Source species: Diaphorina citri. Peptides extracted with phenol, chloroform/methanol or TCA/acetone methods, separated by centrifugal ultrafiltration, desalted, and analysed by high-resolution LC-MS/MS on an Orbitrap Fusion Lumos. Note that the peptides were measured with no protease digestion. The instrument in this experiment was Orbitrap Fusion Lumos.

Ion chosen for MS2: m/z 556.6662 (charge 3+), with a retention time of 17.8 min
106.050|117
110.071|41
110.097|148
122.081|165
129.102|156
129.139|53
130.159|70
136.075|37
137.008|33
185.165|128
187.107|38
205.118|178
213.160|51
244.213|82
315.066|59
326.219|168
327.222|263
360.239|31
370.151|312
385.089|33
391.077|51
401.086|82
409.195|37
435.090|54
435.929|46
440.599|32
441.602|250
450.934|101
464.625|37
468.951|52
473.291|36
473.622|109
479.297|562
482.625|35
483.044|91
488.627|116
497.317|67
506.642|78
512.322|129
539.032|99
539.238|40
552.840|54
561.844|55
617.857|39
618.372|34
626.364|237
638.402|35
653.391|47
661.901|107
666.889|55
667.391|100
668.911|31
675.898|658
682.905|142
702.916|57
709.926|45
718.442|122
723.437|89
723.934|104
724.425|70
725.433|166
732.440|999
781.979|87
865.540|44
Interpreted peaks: {"106.050": "y_1", "187.107": "y_2-18", "205.118": "y_2", "360.239": "b_7-18^2", "497.317": "b_9^2", "552.840": "b_10-18^2", "561.844": "b_10^2", "617.857": "b_11-17^2", "626.364": "b_11^2", "666.889": "b_12-18^2", "667.391": "b_12-17^2", "675.898": "b_12^2", "723.437": "b_13-18^2", "723.934": "b_13-17^2", "732.440": "b_13^2", "781.979": "b_14^2", "865.540": "b_8"}
Leading candidate: APRKGKVQKEEVLVS
Conf.: 99%
Modified residues: none
Formula: C73H130N22O22
Matched intensity: 39%
Bond coverage: 7 of 14
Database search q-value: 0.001
Protein: 40S ribosomal protein S14 (LOC103506688, Q0PXX5)
Protein positions: 2-16
Organism: Diaphorina citri
Precursor neutral mass: 1666.977 Da